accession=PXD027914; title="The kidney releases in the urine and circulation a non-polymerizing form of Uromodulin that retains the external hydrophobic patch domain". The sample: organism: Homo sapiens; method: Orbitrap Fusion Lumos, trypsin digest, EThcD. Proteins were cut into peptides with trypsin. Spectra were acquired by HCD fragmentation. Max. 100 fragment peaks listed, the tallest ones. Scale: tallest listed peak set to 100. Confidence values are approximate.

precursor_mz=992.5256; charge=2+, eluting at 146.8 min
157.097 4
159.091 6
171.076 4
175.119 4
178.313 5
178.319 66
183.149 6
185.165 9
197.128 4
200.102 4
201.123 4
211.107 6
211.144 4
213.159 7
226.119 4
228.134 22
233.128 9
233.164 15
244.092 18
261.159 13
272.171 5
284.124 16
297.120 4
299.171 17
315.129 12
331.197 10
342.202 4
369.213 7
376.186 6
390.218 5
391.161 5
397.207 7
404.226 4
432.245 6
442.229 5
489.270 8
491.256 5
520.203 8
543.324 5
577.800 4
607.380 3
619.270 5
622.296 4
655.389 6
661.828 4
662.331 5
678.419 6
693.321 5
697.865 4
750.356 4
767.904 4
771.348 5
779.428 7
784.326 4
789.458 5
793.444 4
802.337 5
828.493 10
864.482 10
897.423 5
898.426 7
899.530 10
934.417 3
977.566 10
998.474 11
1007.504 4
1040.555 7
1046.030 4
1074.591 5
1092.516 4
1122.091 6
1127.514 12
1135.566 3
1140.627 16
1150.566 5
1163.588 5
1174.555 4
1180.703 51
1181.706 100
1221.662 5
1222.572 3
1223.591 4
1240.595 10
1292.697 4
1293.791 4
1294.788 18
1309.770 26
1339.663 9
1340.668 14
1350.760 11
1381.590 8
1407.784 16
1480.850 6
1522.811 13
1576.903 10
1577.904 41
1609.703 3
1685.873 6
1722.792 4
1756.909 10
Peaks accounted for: 607.380 -> y5, 678.419 -> y6, 793.444 -> y7, 864.482 -> y8, 977.566 -> y9, 1140.627 -> y10, 1350.760 -> y12, 1407.784 -> y13, 1522.811 -> y14, 1685.873 -> y15, 1756.909 -> y16, 228.134 -> b2, 299.171 -> b3, 211.107 -> b2-17
Top hit: VQAYDGPIYIADAALYLK
Certainty: 0.99
Modified residues: none; Elemental formula: C94H142N20O27; Precursor mass error: +0.7 ppm; Intensity explained: 16%; Bond coverage: 11 of 17; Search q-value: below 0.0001
Another precursor seems to contribute: SGC(+57.02)TPADLPALATAISALPR, charge 2, m/z 991.52; its peaks: 175.119 -> y1, 272.171 -> y2, 543.324 -> y5, 802.337 -> b8, 828.493 -> y8, 899.530 -> y9, 1180.703 -> y12, 1293.791 -> y13, 1576.903 -> y16